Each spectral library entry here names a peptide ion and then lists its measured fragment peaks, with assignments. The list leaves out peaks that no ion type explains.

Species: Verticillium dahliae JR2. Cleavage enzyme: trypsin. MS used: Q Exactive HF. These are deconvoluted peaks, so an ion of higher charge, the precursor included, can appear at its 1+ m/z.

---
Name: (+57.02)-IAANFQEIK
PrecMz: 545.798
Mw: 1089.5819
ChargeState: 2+
ms2:
  84.082: 4  # imm(K-NH3)
  86.097: 10  # imm(L/I)
  101.071: 1  # imm(Q)
  129.103: 4  # y1-H2O
  130.087: 2  # y1-NH3
  143.118: 100  # a1
  147.113: 4  # y1
  186.087: 3  # int(AN)
  214.155: 29  # a2
  242.150: 13  # b2
  257.125: 1  # int(AAN)
  258.109: 1  # int(QE)
  260.198: 4  # y2
  276.135: 3  # int(FQ)
  313.189: 1  # b3
  333.157: 3  # int(ANF)
  371.230: 3  # y3-H2O
  389.241: 4  # y3
  390.179: 1  # int(NFQ)
  404.192: 1  # int(AANF)
  405.177: 4  # int(FQE)
  499.290: 1  # y4-H2O
  500.274: 3  # y4-NH3
  517.297: 3  # y4
  519.220: 2  # int(NFQE)
  664.367: 6  # y5
  778.410: 8  # y6
  832.425: 1  # y7-NH3
  849.450: 31  # y7
  920.486: 26  # y8
Conf.: 0.85